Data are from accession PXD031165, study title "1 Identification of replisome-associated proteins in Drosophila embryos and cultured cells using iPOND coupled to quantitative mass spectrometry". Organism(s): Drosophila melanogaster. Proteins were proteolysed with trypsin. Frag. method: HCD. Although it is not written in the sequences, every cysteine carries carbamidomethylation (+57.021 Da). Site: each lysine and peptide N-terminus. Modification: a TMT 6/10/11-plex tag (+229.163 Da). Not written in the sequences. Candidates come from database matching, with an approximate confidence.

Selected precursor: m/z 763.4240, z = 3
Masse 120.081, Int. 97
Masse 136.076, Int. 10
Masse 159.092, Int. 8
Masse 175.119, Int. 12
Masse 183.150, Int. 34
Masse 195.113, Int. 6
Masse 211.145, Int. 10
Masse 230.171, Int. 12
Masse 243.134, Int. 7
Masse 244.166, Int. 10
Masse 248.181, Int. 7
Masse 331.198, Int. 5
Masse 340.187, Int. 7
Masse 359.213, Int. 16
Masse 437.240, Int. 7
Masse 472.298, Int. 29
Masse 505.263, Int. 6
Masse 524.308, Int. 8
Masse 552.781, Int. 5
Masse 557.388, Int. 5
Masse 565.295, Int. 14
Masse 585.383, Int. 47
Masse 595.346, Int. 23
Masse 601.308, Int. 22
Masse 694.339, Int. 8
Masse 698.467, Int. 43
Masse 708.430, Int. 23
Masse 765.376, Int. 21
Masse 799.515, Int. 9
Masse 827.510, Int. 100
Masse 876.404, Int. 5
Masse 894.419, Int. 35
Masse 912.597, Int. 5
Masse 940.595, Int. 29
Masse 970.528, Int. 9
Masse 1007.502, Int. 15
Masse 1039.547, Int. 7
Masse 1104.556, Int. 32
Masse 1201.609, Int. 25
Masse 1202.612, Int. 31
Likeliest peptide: ELLLELFPPIEAESTTTR (99%)
Modified residues: only the fixed ones
Formula: C101[13C]4H171N22[15N]O33
Precursor mass error: -0.5 ppm
Matched intensity: 86%
Bond coverage: 14 of 17
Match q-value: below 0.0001
Protein match: 2-(3-amino-3-carboxypropyl)histidine synthase subunit 2 (Dph2, Q9VFE9)
Order not fixed by the main ion series: S14-T17
Explained peaks: 120.081 imm F, 175.119 y1, 183.150 internal PI-CO, 195.113 internal PP, 211.145 internal PI, 230.171 whole tag, 243.134 internal LE, 340.187 internal PIE, 359.213 b1, 437.240 internal PPIE, 472.298 b2, 552.781 y10(2+), 557.388 a3, 565.295 y5, 585.383 b3, 601.308 y11(2+), 694.339 y6, 698.467 b4, 765.376 y7, 799.515 a5, 827.510 b5, 876.404 y8-H2O, 894.419 y8, 912.597 a6, 940.595 b6, 1007.502 y9, 1104.556 y10, 1201.609 y11, 1202.612 y11+i